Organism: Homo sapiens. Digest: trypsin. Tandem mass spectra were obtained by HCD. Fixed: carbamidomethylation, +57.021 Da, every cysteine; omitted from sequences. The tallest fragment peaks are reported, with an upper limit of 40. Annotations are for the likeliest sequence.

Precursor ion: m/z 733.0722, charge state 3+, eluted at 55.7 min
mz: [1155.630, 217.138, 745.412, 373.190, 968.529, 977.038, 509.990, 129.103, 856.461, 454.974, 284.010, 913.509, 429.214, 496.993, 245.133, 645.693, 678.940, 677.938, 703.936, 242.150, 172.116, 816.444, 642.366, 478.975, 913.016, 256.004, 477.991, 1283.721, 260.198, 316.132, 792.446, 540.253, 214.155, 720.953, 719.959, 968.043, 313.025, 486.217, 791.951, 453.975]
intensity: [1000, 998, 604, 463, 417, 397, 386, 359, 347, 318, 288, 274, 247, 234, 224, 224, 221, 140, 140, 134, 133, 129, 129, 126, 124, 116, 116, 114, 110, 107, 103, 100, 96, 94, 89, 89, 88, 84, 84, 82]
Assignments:
| m/z | ion |
|---|---|
| 260.198 | y2 |
| 745.412 | y7 |
| 816.444 | y8 |
| 1155.630 | y11 |
| 1283.721 | y12 |
| 642.366 | y12 2+ |
| 791.951 | y14 2+ |
| 856.461 | y15 2+ |
| 913.016 | y16 2+ |
| 977.038 | y17 2+ |
| 245.133 | b2 |
| 373.190 | b3 |
| 129.103 | y1-H2O |
| 968.043 | y17-H2O 2+ |
| 968.529 | y17-NH3 2+ |
| 217.138 | a2 |
| 214.155 | int IQ-CO |
| 242.150 | int IQ |
| 316.132 | int EW |
| 429.214 | int IEW |
| 486.217 | int PVSSD |
| 792.446 | y14 2+ iso1 |
Peptide call: MIQIEWIKPELAPVSSDLK (near certain, 99%)
PTMs: none; Elemental formula: C101H165N23O29S; Monoisotopic mass: 2196.1864 Da; Precursor error: +3.8 ppm; Explained intensity: 67%; Bond coverage: 9 of 18; Source protein: Interleukin-31 receptor subunit alpha (IL31RA, Q8NI17); Organism: Homo sapiens; Precursor neutral mass: 2196.195 Da; Order not shown by the fragments: M1-I2, W6-I7, P9-L11, P13-D17, L18-K19